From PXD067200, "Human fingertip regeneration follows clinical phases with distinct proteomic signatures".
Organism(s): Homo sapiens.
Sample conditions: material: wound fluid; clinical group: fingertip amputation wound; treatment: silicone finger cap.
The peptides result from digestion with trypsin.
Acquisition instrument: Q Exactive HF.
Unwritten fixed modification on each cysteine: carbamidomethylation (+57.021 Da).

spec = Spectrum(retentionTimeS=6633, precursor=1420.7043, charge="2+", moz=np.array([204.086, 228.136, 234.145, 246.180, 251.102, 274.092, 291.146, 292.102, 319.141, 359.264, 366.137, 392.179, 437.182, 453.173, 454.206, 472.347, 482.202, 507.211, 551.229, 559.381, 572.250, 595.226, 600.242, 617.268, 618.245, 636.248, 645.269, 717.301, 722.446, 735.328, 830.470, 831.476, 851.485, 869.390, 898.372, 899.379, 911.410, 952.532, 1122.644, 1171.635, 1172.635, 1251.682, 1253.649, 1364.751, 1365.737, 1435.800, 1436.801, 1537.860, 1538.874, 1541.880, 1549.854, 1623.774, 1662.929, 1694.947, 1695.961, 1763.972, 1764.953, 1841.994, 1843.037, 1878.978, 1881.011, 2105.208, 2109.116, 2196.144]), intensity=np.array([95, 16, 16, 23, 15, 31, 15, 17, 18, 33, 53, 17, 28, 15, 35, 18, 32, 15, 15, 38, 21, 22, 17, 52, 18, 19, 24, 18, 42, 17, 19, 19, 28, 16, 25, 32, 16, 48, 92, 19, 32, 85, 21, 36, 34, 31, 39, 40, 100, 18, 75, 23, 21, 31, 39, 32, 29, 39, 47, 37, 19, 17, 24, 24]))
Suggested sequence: YGGGFYSTQDTINAIEGLTEYSLLVK as its M+1 isotope
Chance of being right: 0.75
Other candidates: YGGGFYSTQ[Deamidated]DTINAIEGLTEYSLLVK (prob. 0.15)
The 1 Da shift has two readings: isotope or deamidation.
Protein's organism: Homo sapiens; Neutral mass: 2839.394 Da (M+1 peak)
Ions assigned, taking the likeliest candidate:
  246.180 y2
  359.264 y3
  472.347 y4
  559.381 y5
  722.446 y6
  851.485 y7
  952.532 y8
  1122.644 y10
  1251.682 y11
  1364.751 y12
  1435.800 y13
  1549.854 y14
  1662.929 y15
  1763.972 y16
  482.202 b5
  645.269 b6
  454.206 a5
  617.268 a6
  319.141 int(GGGF)
  1436.801 y13 isotope